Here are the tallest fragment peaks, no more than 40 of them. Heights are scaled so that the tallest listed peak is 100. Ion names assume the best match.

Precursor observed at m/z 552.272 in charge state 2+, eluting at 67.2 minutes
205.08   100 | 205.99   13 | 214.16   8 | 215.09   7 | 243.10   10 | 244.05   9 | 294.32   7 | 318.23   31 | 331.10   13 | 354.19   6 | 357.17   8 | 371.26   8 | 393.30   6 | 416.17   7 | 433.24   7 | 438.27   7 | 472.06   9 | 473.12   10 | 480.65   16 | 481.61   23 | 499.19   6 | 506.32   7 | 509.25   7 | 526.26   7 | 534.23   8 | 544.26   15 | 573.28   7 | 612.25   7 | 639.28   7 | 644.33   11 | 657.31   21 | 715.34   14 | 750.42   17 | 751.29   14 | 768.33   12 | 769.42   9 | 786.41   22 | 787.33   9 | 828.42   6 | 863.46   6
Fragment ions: 205.08 y(1); 214.16 b(3); 318.23 y(2); 416.17 b(5); 526.26 b(6)-H2O; 544.26 b(6); 639.28 b(7)-H2O; 657.31 b(7); 768.33 b(8)-H2O; 786.41 b(8); 787.33 b(8) iso1
Candidate: AAASDQLEIW (0.99)
Mods: none
Theoretical neutral mass: 1102.5295 Da
Share of listed intensity explained: 46%
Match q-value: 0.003
Measured neutral mass: 1102.529 Da
Order not fixed by the main ion series: S4-D5

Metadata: Derived from Arabidopsis thaliana. Sample conditions: genotype: DCS5 overexpression (YFP tag); treatment: immunoprecipitation bait DCS5 (YFP tag). Digestion was done with trypsin. Note that the data were acquired on Orbitrap Fusion with HCD fragmentation. Fragments were measured at unit resolution, so match them within 0.5 m/z.